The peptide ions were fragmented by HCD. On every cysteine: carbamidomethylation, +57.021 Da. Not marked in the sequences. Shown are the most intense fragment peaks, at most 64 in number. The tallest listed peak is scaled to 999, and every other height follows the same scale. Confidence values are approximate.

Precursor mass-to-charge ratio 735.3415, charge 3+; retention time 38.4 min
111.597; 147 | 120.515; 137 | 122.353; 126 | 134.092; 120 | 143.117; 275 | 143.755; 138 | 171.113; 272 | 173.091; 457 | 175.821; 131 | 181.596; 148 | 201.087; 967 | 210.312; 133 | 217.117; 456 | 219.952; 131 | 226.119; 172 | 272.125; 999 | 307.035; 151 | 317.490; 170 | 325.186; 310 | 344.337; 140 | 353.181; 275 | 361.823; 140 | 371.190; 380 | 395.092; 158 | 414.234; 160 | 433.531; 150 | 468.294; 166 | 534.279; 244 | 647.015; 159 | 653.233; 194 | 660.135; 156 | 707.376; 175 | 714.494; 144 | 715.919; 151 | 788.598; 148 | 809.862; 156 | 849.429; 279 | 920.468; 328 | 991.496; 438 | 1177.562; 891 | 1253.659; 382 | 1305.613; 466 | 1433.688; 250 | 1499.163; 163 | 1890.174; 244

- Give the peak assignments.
  y4 (534.279) | y7 (849.429) | y8 (920.468) | y9 (991.496) | y11 (1177.562) | y12 (1305.613) | y13 (1433.688) | b2 (201.087) | b3 (272.125) | b4 (371.190) | b4-18 (353.181) | a2 (173.091) | int(AV-28) (143.117) | int(AV) (171.113)

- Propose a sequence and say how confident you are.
  EAAVAEAEQQGEAALSDARCK
Match probability: 0.99

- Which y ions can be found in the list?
  y4, y7, y8, y9, y11, y12 and y13.

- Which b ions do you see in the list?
  b2, b3 and b4.

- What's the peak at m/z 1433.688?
  That's y13 at m/z 1433.688, in other words the last 13 residues (QQGEAALSDARCK), charge 1+.